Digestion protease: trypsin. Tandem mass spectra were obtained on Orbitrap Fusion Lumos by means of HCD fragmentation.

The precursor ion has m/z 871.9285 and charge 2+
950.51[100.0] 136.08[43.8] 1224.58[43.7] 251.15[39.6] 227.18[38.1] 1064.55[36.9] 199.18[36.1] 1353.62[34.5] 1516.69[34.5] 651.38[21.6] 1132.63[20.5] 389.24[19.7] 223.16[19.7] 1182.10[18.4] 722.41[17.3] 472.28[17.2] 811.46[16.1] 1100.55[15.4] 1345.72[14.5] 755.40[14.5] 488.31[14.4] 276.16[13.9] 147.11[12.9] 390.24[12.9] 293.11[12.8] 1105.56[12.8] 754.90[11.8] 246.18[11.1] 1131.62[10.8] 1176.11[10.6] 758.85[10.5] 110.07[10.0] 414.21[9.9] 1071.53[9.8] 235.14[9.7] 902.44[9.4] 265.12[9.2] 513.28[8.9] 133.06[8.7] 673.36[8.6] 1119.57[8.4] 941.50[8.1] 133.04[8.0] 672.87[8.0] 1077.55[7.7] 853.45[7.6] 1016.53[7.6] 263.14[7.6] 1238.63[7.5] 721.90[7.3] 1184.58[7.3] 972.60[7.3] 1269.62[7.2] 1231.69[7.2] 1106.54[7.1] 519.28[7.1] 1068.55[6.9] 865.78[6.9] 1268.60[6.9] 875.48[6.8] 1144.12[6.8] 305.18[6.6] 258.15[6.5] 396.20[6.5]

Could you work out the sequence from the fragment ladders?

The precursor appears at m/z 871.9285 with charge 2+; its neutral mass is 1741.842 Da.

From a start of water plus a proton (19.018), the y ions read from the C-terminal end:
y1 147.11: +128.09 = K
y2 276.16: +129.05 = E
y3 389.24: +113.08 = L/I
y4 488.31: +99.07 = V
y5 651.38: +163.07 = Y
y6 722.41: +71.03 = A
y7 853.45: +131.04 = M
y8 950.51: +97.06 = P
y9 1064.55: +114.04 = N
y10 1224.58: +160.03 = C(+57.02)
y11 1353.62: +129.04 = E
y12 1516.69: +163.07 = Y
Remaining mass between the last y ion and MH+: 226.16 = maybe L/I + L/I

b series, read from the N-terminus, starting from a proton (1.007):
b2 227.18: +226.17 = maybe L/I + L/I
b3 390.24: +163.06 = Y
b4 519.28: +129.04 = E

The steps fix [226.17]YEC(+57.02)NPMAYVLEK, where a mass stands for residues that they leave open. Any L could be I.

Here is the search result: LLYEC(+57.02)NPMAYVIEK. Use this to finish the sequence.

LL weighs 226.168, for the gap of 226.17.
The whole peptide comes to 1741.842 Da, against 1741.842 measured.

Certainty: confident
Interpreted peaks:
* 950.51 = y8
* 136.08 = immonium Y
* 1224.58 = y10
* 227.18 = b2
* 1064.55 = y9
* 199.18 = a2
* 1353.62 = y11
* 1516.69 = y12
* 651.38 = y5
* 389.24 = y3
* 722.41 = y6
* 488.31 = y4
* 276.16 = y2
* 147.11 = y1
* 390.24 = b3
* 293.11 = internal-YE
* 758.85 = y12(2+)
* 235.14 = internal-YV-CO
* 265.12 = internal-YE-CO
* 133.04 = immonium C(cam)
* 853.45 = y7
* 263.14 = internal-YV
* 519.28 = b4
* 258.15 = y2-H2O